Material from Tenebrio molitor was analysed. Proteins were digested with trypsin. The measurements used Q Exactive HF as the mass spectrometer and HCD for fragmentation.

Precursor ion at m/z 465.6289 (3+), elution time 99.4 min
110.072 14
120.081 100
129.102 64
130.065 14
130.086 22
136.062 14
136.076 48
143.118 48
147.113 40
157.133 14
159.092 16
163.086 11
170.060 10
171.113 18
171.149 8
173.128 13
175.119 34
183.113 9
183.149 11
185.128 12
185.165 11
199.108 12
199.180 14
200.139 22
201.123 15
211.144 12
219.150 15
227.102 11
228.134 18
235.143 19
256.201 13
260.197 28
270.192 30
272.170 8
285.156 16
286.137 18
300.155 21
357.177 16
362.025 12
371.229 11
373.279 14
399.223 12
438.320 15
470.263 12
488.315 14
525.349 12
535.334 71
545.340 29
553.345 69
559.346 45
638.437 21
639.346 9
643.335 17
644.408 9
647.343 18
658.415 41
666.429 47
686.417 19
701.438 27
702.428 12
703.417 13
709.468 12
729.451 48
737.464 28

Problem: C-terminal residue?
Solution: Residue: lysine (K).

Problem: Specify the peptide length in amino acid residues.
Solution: Residues: 13.

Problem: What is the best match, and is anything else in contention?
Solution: RLPVSLAVADIIK (99%)

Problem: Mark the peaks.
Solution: 147.113 is y1+ +K; 260.197 is y2+ +I; 373.279 is y3+ +I; 559.346 is y5+ +AD; 658.415 is y6+ +V; 729.451 is y7+ +A; 270.192 is b2+ +RL; 553.345 is b5+ +PVS; 666.429 is b6+ +L; 737.464 is b7+ +A; 129.102 is y1-H2O+; 130.086 is y1-NH3+; 175.119 is b3-H2O++; 535.334 is b5-H2O+; 525.349 is a5+; 638.437 is a6+; 709.468 is a7+; 286.137 is internal VAD; 300.155 is internal ADI; 357.177 is internal AVAD; 371.229 is internal VSLA; 399.223 is internal VADI

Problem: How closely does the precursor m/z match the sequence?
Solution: m/z calculated: 465.6292. Resulting error: -0.6 ppm.

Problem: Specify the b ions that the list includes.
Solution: b2, b5, b6 and b7.